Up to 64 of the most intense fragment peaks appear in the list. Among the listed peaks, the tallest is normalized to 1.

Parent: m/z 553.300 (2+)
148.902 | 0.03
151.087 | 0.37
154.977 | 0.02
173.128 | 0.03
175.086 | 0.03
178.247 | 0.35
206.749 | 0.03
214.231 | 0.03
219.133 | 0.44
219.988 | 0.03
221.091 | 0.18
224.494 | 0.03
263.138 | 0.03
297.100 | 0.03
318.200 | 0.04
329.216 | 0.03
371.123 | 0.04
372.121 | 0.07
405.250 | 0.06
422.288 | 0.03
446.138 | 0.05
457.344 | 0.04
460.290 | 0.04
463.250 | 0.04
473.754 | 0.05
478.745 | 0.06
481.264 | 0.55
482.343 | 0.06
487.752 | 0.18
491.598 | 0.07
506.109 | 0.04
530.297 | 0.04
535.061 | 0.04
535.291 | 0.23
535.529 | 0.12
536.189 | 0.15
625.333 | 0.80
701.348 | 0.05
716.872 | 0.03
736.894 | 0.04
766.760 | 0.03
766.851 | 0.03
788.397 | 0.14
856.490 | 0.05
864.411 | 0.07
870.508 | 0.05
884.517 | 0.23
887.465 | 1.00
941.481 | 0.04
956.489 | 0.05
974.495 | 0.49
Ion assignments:
b7: 887.465
b5: 625.333
y4: 481.264
b8: 974.495
y2: 219.133
int(YG): 221.091
b8 2+: 487.752
b6: 788.397
y7: 864.411
b8-H2O 2+: 478.745
b3: 405.250
b8-H2O: 956.489
y6: 701.348
y3: 318.200
y4-H2O: 463.250
int(YV): 263.138
First choice: KLYGYYVSI
Estimated probability: 0.99
Close rivals: n/a
PTMs: none | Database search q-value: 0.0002 | Protein match: Inositol polyphosphate 5-phosphatase K (INPP5K, Q9BT40) | Precursor neutral mass: 1104.585 Da | Stretches of unproven order: K1-L2, G4-Y5

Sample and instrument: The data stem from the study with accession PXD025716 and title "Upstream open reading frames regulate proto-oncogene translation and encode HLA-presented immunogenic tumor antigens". This one is from Homo sapiens. Digestion: none; peptides measured without protease treatment. The fragmentation method was CID.